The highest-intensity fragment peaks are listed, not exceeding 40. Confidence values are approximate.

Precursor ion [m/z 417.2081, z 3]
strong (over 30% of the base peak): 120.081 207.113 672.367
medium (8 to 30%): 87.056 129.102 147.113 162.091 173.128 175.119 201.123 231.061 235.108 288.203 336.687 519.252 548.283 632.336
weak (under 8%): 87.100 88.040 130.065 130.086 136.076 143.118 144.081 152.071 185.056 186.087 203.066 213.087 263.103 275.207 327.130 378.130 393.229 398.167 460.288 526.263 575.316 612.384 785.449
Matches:
1. SFDDLPDNAKK (confidence 0.99)
Modified residues: none
Calculated mass: 1248.5986 Da
Precursor error: +3.1 ppm
From protein: Adenylosuccinate synthetase (purA, A3DK09)
Residues whose order the peaks leave open: S1-F2, N8-A9
Peaks accounted for:
- y1, 147.113
- y2, 275.207
- y4, 460.288
- y5, 575.316
- y6, 672.367
- y6²⁺, 336.687
- y7, 785.449
- y7²⁺, 393.229
- b2, 235.108
- y1-H2O, 129.102
- y1-NH3, 130.086
- a2, 207.113
- internal NA, 186.087
- internal DD-CO, 203.066
- internal PD, 213.087
- internal DD, 231.061
- internal FD, 263.103
- internal PDN, 327.130
- internal FDD, 378.130
- internal PDNA, 398.167
- internal PDNAK, 526.263
- Imm-N, 87.056
- Imm-D, 88.040
- Imm-F, 120.081

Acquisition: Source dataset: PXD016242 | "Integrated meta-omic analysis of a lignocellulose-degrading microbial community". Recorded for this sample: organism: SEM1b microbial consortium (Ruminiclostridium thermocellum, Coprothermobacter proteolyticus, Methanothermobacter thermautotrophicus and others); material: cells from culture; medium: spruce cellulose medium; time: 23 h. Proteins were cut into peptides with trypsin. Which instrument and fragmentation? Q Exactive and HCD.